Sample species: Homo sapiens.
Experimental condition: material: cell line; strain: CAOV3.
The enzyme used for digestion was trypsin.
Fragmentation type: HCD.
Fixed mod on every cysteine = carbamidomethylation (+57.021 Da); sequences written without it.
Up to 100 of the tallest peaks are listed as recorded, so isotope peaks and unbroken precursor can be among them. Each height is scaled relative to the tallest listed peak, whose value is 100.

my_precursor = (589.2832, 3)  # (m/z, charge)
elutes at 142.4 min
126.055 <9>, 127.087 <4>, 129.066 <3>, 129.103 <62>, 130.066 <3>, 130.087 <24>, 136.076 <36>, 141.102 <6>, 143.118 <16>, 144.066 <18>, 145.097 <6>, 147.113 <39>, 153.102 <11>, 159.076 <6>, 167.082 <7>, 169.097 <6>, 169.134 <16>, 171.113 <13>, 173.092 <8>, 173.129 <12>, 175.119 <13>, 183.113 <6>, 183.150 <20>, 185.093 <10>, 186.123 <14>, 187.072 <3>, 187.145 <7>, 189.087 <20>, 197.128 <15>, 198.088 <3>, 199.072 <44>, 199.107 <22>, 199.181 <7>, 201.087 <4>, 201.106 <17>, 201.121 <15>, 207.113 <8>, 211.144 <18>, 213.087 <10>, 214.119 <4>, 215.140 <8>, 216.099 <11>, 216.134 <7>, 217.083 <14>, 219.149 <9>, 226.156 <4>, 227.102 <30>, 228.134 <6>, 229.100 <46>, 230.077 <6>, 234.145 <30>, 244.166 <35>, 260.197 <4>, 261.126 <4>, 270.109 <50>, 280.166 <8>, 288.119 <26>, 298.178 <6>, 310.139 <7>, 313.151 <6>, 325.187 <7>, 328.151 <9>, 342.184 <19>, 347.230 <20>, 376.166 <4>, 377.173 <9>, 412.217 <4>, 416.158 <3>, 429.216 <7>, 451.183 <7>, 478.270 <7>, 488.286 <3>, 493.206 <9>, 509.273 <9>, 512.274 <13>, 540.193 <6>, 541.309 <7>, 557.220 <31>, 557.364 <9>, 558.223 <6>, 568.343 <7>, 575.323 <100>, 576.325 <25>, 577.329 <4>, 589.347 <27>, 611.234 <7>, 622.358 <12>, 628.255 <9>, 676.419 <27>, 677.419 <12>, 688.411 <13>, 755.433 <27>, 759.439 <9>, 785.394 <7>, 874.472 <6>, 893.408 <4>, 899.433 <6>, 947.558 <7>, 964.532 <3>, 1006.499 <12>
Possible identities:
* DTAYPETNDAIPMISK (99%)
Modifications: none
Chemical formula: C76H120N18O28S
Monoisotopic mass: 1764.8240 Da
Precursor mass error: +2.1 ppm
Source protein: Structural maintenance of chromosomes protein 3 (SMC3, Q9UQE7)
Organism: Homo sapiens
Residues whose order the peaks leave open: D1-T2, P5-N8
Annotated peaks: 129.10 is y1-H2O, 130.09 is y1-NH3, 136.08 is immonium Y, 147.11 is y1, 189.09 is a2, 199.07 is b2-H2O, 216.13 is y2-H2O, 217.08 is b2, 234.15 is y2, 270.11 is b3-H2O, 288.12 is b3, 310.14 is int PET-H2O, 328.15 is int PET, 342.18 is int IPM, 347.23 is y3, 429.22 is int PMIS, 451.18 is b4, 478.27 is y4, 557.22 is int PETND, 558.22 is int PETND 13C, 575.32 is y5, 576.33 is y5 13C, 577.33 is y5 13C2, 628.26 is int PETNDA, 688.41 is y6, 759.44 is y7, 874.47 is y8